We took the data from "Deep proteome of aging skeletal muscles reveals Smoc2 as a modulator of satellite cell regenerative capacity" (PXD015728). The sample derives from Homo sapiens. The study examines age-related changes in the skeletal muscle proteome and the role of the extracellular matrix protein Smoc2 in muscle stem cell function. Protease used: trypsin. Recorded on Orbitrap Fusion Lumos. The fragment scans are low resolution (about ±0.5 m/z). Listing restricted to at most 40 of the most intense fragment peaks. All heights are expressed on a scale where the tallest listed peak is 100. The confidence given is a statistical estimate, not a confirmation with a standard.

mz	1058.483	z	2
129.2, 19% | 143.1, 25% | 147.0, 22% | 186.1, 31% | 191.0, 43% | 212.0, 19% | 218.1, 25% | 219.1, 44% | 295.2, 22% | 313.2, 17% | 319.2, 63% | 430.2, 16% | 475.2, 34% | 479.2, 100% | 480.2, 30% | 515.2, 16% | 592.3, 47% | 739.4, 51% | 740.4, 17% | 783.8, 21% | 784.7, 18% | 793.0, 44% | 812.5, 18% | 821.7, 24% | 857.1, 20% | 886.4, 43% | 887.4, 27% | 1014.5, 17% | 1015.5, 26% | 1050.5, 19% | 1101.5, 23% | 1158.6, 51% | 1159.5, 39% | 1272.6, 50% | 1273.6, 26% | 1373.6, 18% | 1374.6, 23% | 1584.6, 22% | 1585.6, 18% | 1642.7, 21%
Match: RDHANYEEDENGDITPIK (good)
PTMs: none
Formula: C88H134N26O35
Monoisotopic mass: 2114.9505 Da
Matched intensity: 21%
Bonds covered: 5 of 17
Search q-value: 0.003
Source protein: M-phase phosphoprotein 6 (MPHOSPH6, Q99547)
Residues: 133-150
Protein's organism: Homo sapiens
Neutral mass: 2114.951 Da
Stretches of unproven order: R1-A4, N5-E7, D9-N11, G12-I17
Identified fragments:
147.0  y1
1101.5  y10
480.2  b4
886.4  b7
1015.5  b8
1373.6  b11
739.4  b6-H2O
740.4  b6-H2O M+1
887.4  b7 M+1